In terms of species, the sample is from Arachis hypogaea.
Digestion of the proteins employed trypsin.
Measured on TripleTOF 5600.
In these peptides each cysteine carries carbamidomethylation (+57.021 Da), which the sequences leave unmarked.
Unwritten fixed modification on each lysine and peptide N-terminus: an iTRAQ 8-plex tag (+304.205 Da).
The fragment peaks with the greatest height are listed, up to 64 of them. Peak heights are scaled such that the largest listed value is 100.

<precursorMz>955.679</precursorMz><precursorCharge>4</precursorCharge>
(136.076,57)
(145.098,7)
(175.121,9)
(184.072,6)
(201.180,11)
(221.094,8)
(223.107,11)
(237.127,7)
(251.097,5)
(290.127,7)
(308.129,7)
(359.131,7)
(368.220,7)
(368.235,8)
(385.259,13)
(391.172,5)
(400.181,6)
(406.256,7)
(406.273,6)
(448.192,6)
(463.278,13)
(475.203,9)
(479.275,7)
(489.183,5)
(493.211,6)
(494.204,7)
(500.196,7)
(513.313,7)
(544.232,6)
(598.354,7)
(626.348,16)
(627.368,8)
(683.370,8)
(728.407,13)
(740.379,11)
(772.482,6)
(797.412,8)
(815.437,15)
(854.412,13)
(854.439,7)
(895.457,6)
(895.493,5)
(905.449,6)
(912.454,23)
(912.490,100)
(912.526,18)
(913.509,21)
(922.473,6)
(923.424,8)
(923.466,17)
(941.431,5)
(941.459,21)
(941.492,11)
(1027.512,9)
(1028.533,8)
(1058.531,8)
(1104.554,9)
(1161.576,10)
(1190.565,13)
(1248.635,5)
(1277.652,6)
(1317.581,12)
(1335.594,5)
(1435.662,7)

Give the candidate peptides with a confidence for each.
TGYGGGGSYGSSYGGGGTYGSSYGTSYDPSTNQPIR
Reliability: secure

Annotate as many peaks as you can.
136.076  Y immonium
175.121  y1+
368.235  y3-NH3+
385.259  y3+
400.181  int(PSTN)
406.256  b1+
463.278  b2+
513.313  y4+
598.354  a3+
626.348  b3+
627.368  y5+
683.370  b4+
728.407  y6+
740.379  b5+
797.412  b6+
815.437  y7+
854.439  b7+
895.457  y8-NH3+
912.490  y8+
923.466  b8-H2O+
941.459  b8+
1027.512  y9+
1190.565  y10+
1317.581  b12-H2O+
1335.594  b12+
1435.662  y13+

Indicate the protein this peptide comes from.
Oleosin Ara h 15.0101 (Q647G3), residues 7 to 42 (other genes whose proteins hold it: 2).

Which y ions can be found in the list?
y1, y3, y4, y5, y6, y7, y8, y9, y10 and y13.

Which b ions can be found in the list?
b1, b2, b3, b4, b5, b6, b7, b8 and b12.

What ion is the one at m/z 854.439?
m/z 854.439 is due to b7+, that is, the first 7 residues (TGYGGGG), charge 1+.